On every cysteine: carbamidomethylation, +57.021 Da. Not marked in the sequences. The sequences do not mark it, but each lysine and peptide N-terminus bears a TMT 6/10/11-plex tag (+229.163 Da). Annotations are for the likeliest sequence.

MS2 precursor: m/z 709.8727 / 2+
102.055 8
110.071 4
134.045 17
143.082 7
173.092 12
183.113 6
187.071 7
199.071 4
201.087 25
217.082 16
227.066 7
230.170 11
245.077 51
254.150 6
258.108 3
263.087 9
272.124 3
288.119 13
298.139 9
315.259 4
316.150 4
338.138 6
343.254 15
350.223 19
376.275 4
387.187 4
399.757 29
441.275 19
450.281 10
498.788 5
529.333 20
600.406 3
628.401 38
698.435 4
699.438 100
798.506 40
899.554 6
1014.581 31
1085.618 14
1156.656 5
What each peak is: 699.438 (b4); 245.077 (y2-H2O); 798.506 (b5); 628.401 (b3); 1014.581 (b7); 201.087 (int AE); 529.333 (b2); 134.045 (y1); 217.082 (int TD); 343.254 (b1); 1085.618 (b8); 288.119 (int TDA); 173.092 (int AE-CO); 230.170 (intact tag); 263.087 (y2); 298.139 (int VTD-H2O); 102.055 (immonium E); 143.082 (int AA); 187.071 (int DA); 899.554 (b6); 1156.656 (b9); 316.150 (int VTD); 387.187 (int AVTD); 199.071 (int TD-H2O); 315.259 (a1); 272.124 (int AAE); 258.108 (int DAA); 600.406 (a3)
Assignment: LWVAVTDAAED
Match confidence: 0.99
Theoretical neutral mass: 1417.7292 Da | Precursor mass error: +1.2 ppm | Explained intensity: 80% | From protein: Cryptocyanin (A0A0A6ZD98) | Position in protein: 602-612 | Termini: one end was not made by the enzyme

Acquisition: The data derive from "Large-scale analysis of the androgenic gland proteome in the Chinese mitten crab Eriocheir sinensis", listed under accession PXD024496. This sample is of Eriocheir sinensis origin. Experimental condition: material: androgenic gland. The enzyme used for digestion was trypsin. Which instrument and fragmentation? Q Exactive HF and HCD.